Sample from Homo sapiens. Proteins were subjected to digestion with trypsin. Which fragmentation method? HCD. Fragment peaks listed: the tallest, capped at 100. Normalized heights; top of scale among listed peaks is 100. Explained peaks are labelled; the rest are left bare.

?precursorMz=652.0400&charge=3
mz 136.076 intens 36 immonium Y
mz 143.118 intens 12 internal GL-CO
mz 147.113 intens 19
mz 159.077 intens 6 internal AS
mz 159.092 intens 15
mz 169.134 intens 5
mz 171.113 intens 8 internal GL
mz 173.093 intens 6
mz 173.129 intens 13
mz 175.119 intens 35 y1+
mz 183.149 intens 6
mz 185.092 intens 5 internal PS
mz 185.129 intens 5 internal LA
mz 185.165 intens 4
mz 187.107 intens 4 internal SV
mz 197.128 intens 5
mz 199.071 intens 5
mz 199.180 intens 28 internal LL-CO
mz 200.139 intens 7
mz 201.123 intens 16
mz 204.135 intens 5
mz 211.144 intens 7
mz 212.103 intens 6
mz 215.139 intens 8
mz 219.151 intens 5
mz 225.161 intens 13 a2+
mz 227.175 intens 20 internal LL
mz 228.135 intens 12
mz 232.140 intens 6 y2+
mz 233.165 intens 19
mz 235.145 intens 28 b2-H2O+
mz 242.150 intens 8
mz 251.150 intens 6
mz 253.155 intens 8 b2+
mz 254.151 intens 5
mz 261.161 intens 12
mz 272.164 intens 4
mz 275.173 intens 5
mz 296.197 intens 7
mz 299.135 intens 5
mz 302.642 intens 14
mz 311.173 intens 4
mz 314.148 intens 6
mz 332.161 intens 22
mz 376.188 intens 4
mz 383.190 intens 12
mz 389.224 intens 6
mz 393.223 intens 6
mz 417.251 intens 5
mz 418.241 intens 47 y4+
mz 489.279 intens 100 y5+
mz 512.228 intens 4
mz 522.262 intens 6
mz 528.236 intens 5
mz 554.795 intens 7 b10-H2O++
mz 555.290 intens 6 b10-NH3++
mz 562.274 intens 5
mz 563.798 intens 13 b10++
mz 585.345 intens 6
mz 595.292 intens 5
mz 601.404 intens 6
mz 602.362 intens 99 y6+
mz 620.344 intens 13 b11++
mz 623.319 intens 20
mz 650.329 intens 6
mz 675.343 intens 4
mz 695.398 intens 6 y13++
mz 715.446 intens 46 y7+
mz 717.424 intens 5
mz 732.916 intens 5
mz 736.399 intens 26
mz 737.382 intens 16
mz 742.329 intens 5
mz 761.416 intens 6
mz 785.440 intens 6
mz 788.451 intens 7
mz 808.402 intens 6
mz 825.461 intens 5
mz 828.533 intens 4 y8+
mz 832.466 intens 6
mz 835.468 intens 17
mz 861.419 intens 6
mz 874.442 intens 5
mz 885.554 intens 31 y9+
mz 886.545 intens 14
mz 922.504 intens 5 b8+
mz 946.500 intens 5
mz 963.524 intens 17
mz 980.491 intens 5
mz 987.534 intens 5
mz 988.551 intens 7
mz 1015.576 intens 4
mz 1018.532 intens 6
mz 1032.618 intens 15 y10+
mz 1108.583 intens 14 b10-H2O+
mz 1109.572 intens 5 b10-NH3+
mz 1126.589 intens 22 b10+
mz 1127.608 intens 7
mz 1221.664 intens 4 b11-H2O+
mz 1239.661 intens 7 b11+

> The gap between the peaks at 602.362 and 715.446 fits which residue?
The spacing of 113.084 matches leucine or isoleucine (L/I), whose residue mass is 113.084.

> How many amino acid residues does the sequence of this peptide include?
It contains 18 residues.

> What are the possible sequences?
[Acetyl]-PIKPSPPYFGLLLASVGR, 0.99